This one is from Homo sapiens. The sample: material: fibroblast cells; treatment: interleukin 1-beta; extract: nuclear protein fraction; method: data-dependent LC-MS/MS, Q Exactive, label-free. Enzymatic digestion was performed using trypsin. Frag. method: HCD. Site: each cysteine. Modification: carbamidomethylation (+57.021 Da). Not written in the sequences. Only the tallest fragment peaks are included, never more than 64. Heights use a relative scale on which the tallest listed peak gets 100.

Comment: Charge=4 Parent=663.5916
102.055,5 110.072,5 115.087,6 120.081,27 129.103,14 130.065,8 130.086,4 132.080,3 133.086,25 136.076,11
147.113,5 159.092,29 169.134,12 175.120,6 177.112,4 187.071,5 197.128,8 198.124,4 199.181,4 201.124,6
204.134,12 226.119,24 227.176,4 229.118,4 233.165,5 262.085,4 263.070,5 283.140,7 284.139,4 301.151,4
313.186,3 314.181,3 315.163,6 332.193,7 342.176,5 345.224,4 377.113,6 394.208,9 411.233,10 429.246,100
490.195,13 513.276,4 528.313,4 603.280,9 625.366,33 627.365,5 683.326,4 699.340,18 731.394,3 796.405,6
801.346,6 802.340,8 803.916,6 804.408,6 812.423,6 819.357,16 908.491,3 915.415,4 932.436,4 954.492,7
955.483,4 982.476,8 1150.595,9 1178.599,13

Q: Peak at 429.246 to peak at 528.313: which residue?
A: Delta = 99.067; match: valine (V) (residue mass 99.068).

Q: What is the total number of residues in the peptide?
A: 23 amino acid residues.

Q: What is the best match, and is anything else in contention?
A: IDM(ox)NLTDLLGELQRDPWPVPQGK (confident)

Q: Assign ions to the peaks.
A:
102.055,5[E immonium] 110.072,5[n/a] 115.087,6[n/a] 120.081,27[n/a] 129.103,14[y1-H2O] 130.065,8[n/a] 130.086,4[y1-NH3] 132.080,3[n/a] 133.086,25[n/a] 136.076,11[n/a]
147.113,5[y1] 159.092,29[W immonium] 169.134,12[int(PV-CO)] 175.120,6[n/a] 177.112,4[n/a] 187.071,5[int(GE)] 197.128,8[int(PV)] 198.124,4[int(PQ-CO)] 199.181,4[int(LL-CO)] 201.124,6[a2]
204.134,12[y2] 226.119,24[int(PQ)] 227.176,4[int(LL)] 229.118,4[b2] 233.165,5[n/a] 262.085,4[int(M(ox)N)] 263.070,5[int(DM(ox))] 283.140,7[int(PQG)] 284.139,4[int(PW)] 301.151,4[n/a]
313.186,3[y6++] 314.181,3[y3-H2O] 315.163,6[y3-NH3] 332.193,7[y3] 342.176,5[n/a] 345.224,4[n/a] 377.113,6[int(DM(ox)N)] 394.208,9[n/a] 411.233,10[y4-H2O] 429.246,100[y4]
490.195,13[b4] 513.276,4[int(LQRD)] 528.313,4[y5] 603.280,9[b5] 625.366,33[y6] 627.365,5[n/a] 683.326,4[n/a] 699.340,18[n/a] 731.394,3[n/a] 796.405,6[n/a]
801.346,6[b7-H2O] 802.340,8[n/a] 803.916,6[y14++] 804.408,6[n/a] 812.423,6[n/a] 819.357,16[b7] 908.491,3[y8] 915.415,4[b8-NH3] 932.436,4[b8] 954.492,7[n/a]
955.483,4[n/a] 982.476,8[n/a] 1150.595,9[n/a] 1178.599,13[n/a]